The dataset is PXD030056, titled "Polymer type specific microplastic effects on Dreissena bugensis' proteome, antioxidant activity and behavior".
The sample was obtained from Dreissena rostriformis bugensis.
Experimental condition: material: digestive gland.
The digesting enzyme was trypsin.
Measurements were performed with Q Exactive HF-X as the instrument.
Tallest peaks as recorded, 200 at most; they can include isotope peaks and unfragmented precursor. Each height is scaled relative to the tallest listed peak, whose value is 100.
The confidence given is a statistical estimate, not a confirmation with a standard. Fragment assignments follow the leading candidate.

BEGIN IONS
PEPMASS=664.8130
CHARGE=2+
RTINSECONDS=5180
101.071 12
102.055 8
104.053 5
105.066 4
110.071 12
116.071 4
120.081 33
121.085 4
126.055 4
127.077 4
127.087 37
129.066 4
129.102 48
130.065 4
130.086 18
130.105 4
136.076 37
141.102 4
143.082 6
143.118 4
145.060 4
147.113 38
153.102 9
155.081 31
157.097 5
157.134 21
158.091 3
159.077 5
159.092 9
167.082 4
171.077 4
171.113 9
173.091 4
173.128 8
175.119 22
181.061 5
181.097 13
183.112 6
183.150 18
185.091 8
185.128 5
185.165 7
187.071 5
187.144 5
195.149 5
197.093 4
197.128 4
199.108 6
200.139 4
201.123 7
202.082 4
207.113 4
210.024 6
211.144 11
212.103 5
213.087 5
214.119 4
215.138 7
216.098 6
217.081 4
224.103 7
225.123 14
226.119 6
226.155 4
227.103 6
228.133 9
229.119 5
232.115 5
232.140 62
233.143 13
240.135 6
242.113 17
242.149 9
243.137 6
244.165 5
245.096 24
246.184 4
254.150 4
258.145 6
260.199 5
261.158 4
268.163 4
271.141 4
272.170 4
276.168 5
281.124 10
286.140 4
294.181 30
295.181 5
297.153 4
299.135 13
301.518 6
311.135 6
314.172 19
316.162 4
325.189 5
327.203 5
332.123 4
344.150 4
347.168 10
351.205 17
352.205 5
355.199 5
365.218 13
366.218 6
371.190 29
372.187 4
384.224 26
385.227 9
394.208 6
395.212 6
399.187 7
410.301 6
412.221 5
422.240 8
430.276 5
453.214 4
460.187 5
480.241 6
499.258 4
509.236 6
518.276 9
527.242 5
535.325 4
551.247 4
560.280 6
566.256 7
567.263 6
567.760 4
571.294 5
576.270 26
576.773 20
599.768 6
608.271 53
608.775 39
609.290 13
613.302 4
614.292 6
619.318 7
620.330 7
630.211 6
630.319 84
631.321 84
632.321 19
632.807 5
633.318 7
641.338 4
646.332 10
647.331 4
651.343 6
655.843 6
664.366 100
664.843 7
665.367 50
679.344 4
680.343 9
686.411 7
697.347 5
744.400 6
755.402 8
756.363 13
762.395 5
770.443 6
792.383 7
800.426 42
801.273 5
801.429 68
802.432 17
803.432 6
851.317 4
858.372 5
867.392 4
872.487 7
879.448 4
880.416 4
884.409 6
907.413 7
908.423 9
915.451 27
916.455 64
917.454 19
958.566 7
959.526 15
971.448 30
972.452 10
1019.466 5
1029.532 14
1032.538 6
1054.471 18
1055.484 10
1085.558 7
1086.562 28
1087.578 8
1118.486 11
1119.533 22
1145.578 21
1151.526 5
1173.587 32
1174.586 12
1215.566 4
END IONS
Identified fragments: 147.113 (y1 +K) | 294.181 (y2 +F) | 365.218 (y3 +A) | 480.241 (y4 +D) | 609.290 (y5 +E) | 756.363 (y6 +F) | 884.409 (y7 +Q) | 971.448 (y8 +S) | 1118.486 (y9 +M(+15.99)) | 608.271 (y10++ +P) | 211.144 (b2 +IP) | 129.102 (y1-H2O) | 130.086 (y1-NH3) | 276.168 (y2-H2O) | 867.392 (y7-NH3) | 576.270 (y10-CH4SO++) | 183.150 (a2) | 101.071 (imm Q) | 102.055 (imm E) | 104.053 (imm M) | 120.081 (imm F) | 121.085 (imm F iso1) | 130.105 (y1-H2O iso1) | 366.218 (y3 iso1) | 576.773 (y10-CH4SO++ iso1) | 608.775 (y10++ iso1) | 972.452 (y8 iso1)
Best hit: IPM(+15.99)SQFEDAFK
Certainty: high, 99%
Modifications: oxidation on M3 | Chemical formula: C60H89N13O19S | Monoisotopic mass: 1327.6118 Da | Precursor mass error: -0.3 ppm | Protein match: Uncharacterized protein (DPMN_032298, A0A9D4M2L6) | Protein positions: 333-343 | Measured neutral mass: 1327.611 Da